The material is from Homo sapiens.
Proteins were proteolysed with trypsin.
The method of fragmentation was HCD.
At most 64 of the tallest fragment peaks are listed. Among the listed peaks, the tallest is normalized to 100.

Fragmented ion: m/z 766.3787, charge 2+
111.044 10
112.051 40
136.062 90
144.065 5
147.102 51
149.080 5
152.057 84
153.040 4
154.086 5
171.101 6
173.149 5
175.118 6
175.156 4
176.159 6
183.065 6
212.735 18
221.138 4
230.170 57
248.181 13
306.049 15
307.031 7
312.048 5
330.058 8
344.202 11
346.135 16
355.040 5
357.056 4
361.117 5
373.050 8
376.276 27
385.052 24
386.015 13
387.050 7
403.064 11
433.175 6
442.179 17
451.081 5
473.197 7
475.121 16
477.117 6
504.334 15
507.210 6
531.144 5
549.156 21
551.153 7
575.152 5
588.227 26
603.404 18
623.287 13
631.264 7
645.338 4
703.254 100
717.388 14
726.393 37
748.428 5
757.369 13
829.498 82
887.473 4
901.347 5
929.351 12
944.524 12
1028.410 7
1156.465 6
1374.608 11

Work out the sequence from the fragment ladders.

The neutral mass of the precursor (m/z 766.3787, 2+) is 1530.743 Da.

The y ions, taken from the C-terminus, build up from water plus a proton (19.018):
y1 376.276: +357.258 = K(+229.16)
y2 504.334: +128.058 = Q
y3 603.404: +99.070 = V
y5 829.498: +226.094 = a gap that may be E + P (this step gives no order)
y6 944.524: +115.026 = D
Delta (MH+ - last y): 587.23 = a gap of unknown composition

b series, read from the N-terminus, beginning at a proton (1.007):
b1 473.197: +472.190 = Y(+79.97) with the terminal +229.16
b2 588.227: +115.030 = D
b3 703.254: +115.027 = D
b5 929.351: +226.097 = a gap that may be E + P (this step gives no order)
b6 1028.410: +99.059 = V
Delta mass, final b ion to full peptide (MH+ minus water): 485.33 = a gap that may be K(+229.16) + Q (this step gives no order)

Putting the steps together: (+229.16)-Y(+79.97)DD<gap 226.097>VQK(+229.16). This is not a full sequence.

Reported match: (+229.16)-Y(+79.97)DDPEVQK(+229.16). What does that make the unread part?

- PE: calculated 226.095, observed 226.097
Its calculated mass is 1530.737 Da, and the precursor gives 1530.743.

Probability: 99%
Annotated peaks: cleaved tag at 230.170, y(1) at 376.276, b(1) at 473.197, y(2) at 504.334, b(2) at 588.227, y(3) at 603.404, b(3) at 703.254, precursor-H3PO4++ at 717.388, precursor-H2O++ at 757.369, y(5) at 829.498, b(5) at 929.351, y(6) at 944.524, b(6) at 1028.410